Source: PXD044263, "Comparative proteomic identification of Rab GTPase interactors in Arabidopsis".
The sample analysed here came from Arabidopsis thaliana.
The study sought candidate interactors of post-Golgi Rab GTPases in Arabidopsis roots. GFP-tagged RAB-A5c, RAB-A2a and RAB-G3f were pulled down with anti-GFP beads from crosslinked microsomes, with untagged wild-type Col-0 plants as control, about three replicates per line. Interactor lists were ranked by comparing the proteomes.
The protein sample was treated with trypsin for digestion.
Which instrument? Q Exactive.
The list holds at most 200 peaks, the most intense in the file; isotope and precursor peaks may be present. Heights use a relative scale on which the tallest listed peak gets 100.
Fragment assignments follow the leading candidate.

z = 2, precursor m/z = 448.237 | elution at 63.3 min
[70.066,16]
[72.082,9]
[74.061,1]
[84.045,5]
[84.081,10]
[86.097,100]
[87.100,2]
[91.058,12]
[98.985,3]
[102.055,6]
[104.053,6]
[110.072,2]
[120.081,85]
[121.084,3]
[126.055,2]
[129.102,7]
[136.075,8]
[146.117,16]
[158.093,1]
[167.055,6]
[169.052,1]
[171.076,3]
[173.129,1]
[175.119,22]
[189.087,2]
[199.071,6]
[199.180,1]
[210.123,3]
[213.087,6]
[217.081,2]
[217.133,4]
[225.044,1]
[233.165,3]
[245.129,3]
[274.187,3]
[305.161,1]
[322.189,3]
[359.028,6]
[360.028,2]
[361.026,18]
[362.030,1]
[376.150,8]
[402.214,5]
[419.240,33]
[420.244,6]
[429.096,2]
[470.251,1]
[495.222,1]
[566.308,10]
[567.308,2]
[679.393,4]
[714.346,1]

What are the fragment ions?
y1 +R at 175.119, y2 +F at 322.189, y3 +P at 419.240, y4 +F at 566.308, y5 +L at 679.393, b2 +ES at 217.081, y1-NH3 at 158.093, y2-NH3 at 305.161, y3-NH3 at 402.214, b2-H2O at 199.071, a1 at 102.055, a2 at 189.087, FP-CO internal at 217.133, FP internal at 245.129, Imm-P at 70.066, Imm-E-H2O at 84.045, Imm-L/I at 86.097, Imm-F at 120.081, Imm-L/I M+1 at 87.100, Imm-F M+1 at 121.084, y3 M+1 at 420.244, y4 M+1 at 567.308

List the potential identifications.
ESLFPFR
Chance of being right: 0.99

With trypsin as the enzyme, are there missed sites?
Missed sites: 0.